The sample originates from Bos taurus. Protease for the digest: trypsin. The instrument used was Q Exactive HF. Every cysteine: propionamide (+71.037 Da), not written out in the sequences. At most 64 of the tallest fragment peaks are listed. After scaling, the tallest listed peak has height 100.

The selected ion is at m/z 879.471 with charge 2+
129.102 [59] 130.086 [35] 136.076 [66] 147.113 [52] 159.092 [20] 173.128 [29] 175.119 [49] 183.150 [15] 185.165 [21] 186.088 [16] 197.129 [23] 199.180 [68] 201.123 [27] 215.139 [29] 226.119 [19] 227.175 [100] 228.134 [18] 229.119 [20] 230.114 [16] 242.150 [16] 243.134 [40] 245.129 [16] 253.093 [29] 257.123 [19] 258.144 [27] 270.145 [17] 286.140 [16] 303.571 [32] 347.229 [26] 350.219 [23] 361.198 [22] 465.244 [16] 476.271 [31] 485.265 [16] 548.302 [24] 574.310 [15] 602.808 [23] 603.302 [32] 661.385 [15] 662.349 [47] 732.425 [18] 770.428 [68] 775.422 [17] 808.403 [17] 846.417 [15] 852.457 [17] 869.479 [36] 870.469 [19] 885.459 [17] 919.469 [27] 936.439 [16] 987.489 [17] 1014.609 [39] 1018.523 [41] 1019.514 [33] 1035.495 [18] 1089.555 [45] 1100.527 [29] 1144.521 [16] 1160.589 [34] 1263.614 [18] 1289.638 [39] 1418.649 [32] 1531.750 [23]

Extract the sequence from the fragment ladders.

The precursor is at m/z 879.471, its charge is 2+, and its neutral mass is 1756.927 Da.

y ladder (C-terminus first), start = water + proton (19.018):
y1 147.113: +128.095 = K
y3 347.229: +200.116 = tentatively L/I + S, or T + V, order unknown
y4 476.271: +129.042 = E
y5 662.349: +186.078 = W
y6 775.422: +113.073 = L/I
y8 1018.523: +243.101 = tentatively D + Q, or E + N, or G + W, order unknown
y9 1089.555: +71.032 = A
y10 1160.589: +71.034 = A
y11 1289.638: +129.049 = E
y13 1531.750: +242.112 = tentatively E + L/I, or N + Q, order unknown
Going from the last y ion to the whole peptide (MH+): 226.18 = a mass that would fit L/I + L/I

From these steps alone: <gap 226.18><gap 242.112>EAA<gap 243.101>LWE<gap 200.116>K. Any L could be I.

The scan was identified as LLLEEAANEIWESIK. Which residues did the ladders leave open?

226.18 Da is LL, whose residues add up to 226.168.
242.112 Da is LE, whose residues add up to 242.127.
243.101 Da is NE, whose residues add up to 243.086.
200.116 Da is SI, whose residues add up to 200.116.
Peptide mass: 1756.925 Da (calculated).

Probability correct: 99%
Ions assigned: 147.113 -> y1; 347.229 -> y3; 476.271 -> y4; 662.349 -> y5; 775.422 -> y6; 1018.523 -> y8; 1089.555 -> y9; 1160.589 -> y10; 1289.638 -> y11; 1531.750 -> y13; 227.175 -> b2; 129.102 -> y1-18; 130.086 -> y1-17; 199.180 -> a2; 870.469 -> p-18^2; 257.123 -> internal AAN; 159.092 -> imm W
Apparently also in the isolation window: VIHDHFGIVEGLM(ox)TTVHAITATQK [z=3] - 350.219 -> b3; 465.244 -> b4; 548.302 -> y5; 661.385 -> y6; 732.425 -> y7; 869.479 -> y8